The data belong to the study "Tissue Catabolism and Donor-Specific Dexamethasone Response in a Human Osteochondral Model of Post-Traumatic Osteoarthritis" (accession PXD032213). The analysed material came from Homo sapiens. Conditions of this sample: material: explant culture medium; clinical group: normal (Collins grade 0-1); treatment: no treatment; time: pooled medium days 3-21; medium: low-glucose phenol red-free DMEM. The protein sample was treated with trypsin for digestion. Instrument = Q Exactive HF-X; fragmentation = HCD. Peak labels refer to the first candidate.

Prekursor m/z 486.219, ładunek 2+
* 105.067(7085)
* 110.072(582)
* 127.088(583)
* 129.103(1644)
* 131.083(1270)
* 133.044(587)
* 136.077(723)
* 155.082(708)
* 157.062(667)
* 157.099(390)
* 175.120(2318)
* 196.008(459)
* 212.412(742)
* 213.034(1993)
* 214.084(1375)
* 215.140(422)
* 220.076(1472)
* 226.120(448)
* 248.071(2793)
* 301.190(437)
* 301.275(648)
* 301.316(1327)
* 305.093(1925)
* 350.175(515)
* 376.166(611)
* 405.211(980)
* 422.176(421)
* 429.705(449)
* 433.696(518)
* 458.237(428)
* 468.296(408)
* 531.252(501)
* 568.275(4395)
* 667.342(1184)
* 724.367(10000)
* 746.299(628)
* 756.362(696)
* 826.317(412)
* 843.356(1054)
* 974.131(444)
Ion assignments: {"internal-GV-CO": 129.103, "C(cam) immonium": 133.044, "Y immonium": 136.077, "internal-GV": 157.099, "y1": 175.120, "a2": 220.076, "b2": 248.071, "b3": 305.093, "y3": 405.211, "y7-H2O++": 433.696, "y4": 568.275, "y5": 667.342, "y6": 724.367}
ID: SC[+57.0215]GVYTER, 99%
PTMs: carbamidomethylation on C2
Chemical formula: C39H62N12O15S
Calculated monoisotopic mass: 970.4178 Da
Explained intensity: 53%
Bond coverage: 5 of 7
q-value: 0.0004
Protein match: Insulin-like growth factor-binding protein 5 (IGFBP5, P24593)
Location: 66-73